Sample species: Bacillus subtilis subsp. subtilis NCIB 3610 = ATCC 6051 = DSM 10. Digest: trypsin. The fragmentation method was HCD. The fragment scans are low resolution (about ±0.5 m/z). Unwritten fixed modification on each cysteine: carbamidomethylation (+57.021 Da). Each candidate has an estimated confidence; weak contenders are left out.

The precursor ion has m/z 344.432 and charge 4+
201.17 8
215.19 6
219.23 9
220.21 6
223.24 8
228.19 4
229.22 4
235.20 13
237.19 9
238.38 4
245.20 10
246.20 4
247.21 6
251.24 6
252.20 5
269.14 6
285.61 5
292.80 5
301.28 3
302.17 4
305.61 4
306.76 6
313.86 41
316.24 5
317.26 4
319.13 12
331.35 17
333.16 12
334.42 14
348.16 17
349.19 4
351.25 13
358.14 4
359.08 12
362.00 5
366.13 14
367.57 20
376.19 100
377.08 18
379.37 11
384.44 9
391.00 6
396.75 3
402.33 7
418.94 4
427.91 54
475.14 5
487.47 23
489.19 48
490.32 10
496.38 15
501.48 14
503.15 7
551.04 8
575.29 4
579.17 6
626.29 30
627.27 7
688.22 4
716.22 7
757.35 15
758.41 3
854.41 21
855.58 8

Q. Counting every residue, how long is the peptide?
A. Its length is 13 residues.

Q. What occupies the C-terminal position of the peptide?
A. R = arginine.

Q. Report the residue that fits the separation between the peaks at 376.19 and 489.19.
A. That is a gap of 113.00, so it matches leucine or isoleucine (L/I) (residue mass 113.08).

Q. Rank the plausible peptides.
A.
1. GLNVHPMHIGGSR [99%]

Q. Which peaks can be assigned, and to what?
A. 245.20 y5(2+) or y2-NH3 | 302.17 y3-NH3 | 313.86 y6(2+) | 319.13 y3 | 331.35 y9(3+) | 358.14 y4-H2O | 376.19 y4 | 377.08 y4+i | 379.37 y7(2+) | 427.91 y8(2+) | 489.19 y5 | 490.32 y5+i | 496.38 y9(2+) | 626.29 y6 | 627.27 y6+i | 757.35 y7 | 758.41 y7+i | 854.41 y8 | 855.58 y8+i